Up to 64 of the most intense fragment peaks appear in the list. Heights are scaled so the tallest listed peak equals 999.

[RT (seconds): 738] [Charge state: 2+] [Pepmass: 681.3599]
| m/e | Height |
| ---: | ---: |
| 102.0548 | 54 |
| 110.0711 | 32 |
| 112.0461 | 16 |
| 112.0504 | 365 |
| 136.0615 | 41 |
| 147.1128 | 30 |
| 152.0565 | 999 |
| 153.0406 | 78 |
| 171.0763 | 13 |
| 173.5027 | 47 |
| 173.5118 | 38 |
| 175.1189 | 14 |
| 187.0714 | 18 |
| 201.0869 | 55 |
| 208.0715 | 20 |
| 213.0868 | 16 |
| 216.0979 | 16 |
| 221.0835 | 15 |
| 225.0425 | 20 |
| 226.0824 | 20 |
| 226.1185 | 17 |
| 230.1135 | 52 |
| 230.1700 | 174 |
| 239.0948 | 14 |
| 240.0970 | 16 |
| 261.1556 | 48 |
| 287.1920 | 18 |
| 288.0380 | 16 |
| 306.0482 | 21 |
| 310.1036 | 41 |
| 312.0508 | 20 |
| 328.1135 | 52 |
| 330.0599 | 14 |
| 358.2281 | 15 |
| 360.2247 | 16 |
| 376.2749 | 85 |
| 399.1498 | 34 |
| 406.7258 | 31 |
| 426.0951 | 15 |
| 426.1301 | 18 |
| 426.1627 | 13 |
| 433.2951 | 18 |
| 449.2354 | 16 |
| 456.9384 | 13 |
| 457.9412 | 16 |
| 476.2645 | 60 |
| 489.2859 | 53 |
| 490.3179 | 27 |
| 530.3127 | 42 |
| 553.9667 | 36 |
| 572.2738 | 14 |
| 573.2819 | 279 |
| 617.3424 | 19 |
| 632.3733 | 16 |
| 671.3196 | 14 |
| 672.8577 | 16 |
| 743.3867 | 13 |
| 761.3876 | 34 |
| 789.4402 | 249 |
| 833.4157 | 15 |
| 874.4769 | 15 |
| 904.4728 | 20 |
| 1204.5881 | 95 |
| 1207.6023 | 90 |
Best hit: (+229.16)-GGGGDGGGQGGK(+229.16)
How sure: 0.99
PTMs: a TMT 6/10/11-plex tag on the N-terminus and a TMT 6/10/11-plex tag on K12
Formula: C49[13C]8H94N16[15N]2O20
Mass error: -3.6 ppm
Backbone bonds with an ion: 6 of 11
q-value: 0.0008
Fragment annotation:
376.27,y1
433.30,y2
490.32,y3
789.44,y7
904.47,y8
287.19,b1
573.28,b5
230.17,intact tag

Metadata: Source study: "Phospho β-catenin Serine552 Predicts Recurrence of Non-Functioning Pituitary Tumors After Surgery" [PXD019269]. The sample was obtained from Homo sapiens. SDS lysis of frozen tumour tissue, pooling per subgroup, trypsin digestion, TMT 4-plex labelling, basic pH RP fractionation into 12 fractions, TiO2 phosphopeptide enrichment; nanoLC-MS/MS on Orbitrap Fusion/Velos, HCD, data-dependent. Sample details: material: pituitary tumour tissue; clinical group: non-functioning pituitary tumour; extract: TiO2 phosphopeptide enrichment; tmt channels: non-invasive/non-recurrent (126), invasive (127, 129), recurrent (130); fraction: bRPLC fraction 2. Proteins were digested with trypsin. Ions fragmented via HCD.